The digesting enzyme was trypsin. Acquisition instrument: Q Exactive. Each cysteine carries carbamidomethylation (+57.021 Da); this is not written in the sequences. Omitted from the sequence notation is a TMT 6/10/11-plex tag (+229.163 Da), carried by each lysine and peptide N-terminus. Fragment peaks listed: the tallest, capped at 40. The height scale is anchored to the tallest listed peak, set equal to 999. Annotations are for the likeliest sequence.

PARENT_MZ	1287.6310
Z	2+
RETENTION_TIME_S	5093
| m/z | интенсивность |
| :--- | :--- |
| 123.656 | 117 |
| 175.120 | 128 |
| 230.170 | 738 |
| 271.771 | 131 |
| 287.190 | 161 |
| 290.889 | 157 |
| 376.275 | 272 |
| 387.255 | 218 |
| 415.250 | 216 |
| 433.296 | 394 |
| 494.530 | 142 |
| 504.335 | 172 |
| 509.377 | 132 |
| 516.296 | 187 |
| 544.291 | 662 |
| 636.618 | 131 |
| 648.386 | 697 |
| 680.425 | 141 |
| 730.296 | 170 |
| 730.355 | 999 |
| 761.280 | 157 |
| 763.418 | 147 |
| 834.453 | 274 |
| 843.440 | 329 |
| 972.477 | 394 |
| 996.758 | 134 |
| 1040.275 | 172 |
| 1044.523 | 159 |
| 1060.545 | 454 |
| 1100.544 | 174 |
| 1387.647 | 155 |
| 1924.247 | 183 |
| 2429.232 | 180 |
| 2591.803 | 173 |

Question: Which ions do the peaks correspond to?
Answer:
  376.275 y_1
  433.296 y_2
  504.335 y_3
  648.386 y_5
  763.418 y_6
  834.453 y_7
  1060.545 y_9
  287.190 b_1
  415.250 b_2
  544.291 b_3
  730.355 b_5
  843.440 b_6
  972.477 b_7
  1100.544 b_9
  387.255 a_2
  516.296 a_3
  230.170 tag ion

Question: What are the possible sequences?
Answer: GQEADLEAGGEEVPEAN[Deamidated]GSAGK
Certainty: high

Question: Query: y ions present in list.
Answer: y1, y2, y3, y5, y6, y7 and y9.

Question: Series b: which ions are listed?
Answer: b1, b2, b3, b5, b6, b7 and b9.